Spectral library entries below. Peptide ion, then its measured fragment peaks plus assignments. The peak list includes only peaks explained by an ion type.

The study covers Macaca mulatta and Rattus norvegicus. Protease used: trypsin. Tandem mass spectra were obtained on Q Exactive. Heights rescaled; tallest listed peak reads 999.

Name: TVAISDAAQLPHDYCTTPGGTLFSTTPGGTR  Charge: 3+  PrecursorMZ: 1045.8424
254.149 39 b3-H2O
256.128 35 TPG internal
271.140 41 AAQ internal
272.160 808 b3
274.102 39 SDA internal
313.151 70 TPGG internal
345.141 50 SDAA internal
357.250 64 a4
385.245 55 b4
454.267 38 b5-H2O
487.263 536 y5
588.308 151 y6
640.322 56 b7-H2O
674.845 164 y14 2+
689.356 191 y7
776.387 383 y8
923.458 720 y9
970.512 49 b10
1036.537 141 y10
1083.487 57 y21 2+
1137.585 62 y11
1194.618 69 y12
1251.628 58 y13
1348.680 999 y14
1376.136 127 y27 2+
1432.667 47 y28 2+
1449.729 60 y15
1653.771 71 y17
1787.809 117 b17
1816.832 59 y18
2165.988 212 y21
P(correct): 0.99

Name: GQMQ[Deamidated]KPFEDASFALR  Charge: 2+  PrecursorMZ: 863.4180
120.080 29 F immonium
169.060 44 b2-NH3
175.119 125 y1
186.087 202 b2
187.070 35 DA internal
258.143 36 Q[Deamidated]K internal
260.106 99 QM internal
261.088 58 MQ[Deamidated] internal
317.127 91 b3
428.158 11 b4-H2O
429.143 23 b4-NH3
446.167 40 b4
640.832 62 y11 2+
664.375 127 y6
779.400 63 y7
854.899 27 precursor-NH3 2+
908.444 40 y8
1055.504 55 y9
1134.559 32 y10-H2O
1135.539 13 y10-NH3
1152.564 999 y10
1280.657 98 y11
1409.702 24 y12
1540.737 14 y13
P(correct): 0.99

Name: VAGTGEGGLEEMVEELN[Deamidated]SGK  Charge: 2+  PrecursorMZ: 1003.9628
143.117 97 a2
147.112 198 y1
159.076 92 GT internal
171.112 288 b2
187.071 189 GE internal
204.134 113 y2
212.102 104 AGT-H2O internal
228.133 283 b3
230.113 78 AGT internal
244.091 89 GEG internal
259.091 78 EE internal
287.134 109 AGTG internal
291.165 396 y3
311.170 197 b4-H2O
329.182 111 b4
406.192 441 y4
497.236 198 b6-H2O
519.273 424 y5
554.251 99 b7-H2O
648.311 428 y6
724.353 172 b9-H2O
759.351 94 y7-H2O
777.361 716 y7
876.426 435 y8
1007.464 659 y9
1136.507 675 y10
1247.539 88 y11-H2O
1265.547 649 y11
1378.644 205 y12
1435.657 402 y13
1474.682 82 y14-H2O
1492.677 999 y14
1621.730 180 y15
1678.746 393 y16
P(correct): 0.99

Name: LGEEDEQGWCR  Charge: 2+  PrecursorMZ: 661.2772
101.071 69 Q immonium
102.055 354 E immonium
143.117 136 a2
159.076 151 GE-CO internal
171.112 560 b2
175.119 289 y1
187.072 356 GE internal
241.080 149 EE-H2O internal
245.076 79 ED internal
259.091 58 EE internal
278.128 376 y2
300.155 261 b3
316.112 133 GEE internal
429.199 57 b4
464.205 237 y3
521.227 999 y4
526.214 48 b5-H2O
632.256 136 y5-NH3
649.283 560 y5
760.311 69 y6-H2O
778.325 589 y6
893.353 760 y7
1004.375 151 y8-H2O
1022.391 631 y8
1151.437 206 y9
1208.461 845 y10
P(correct): 0.99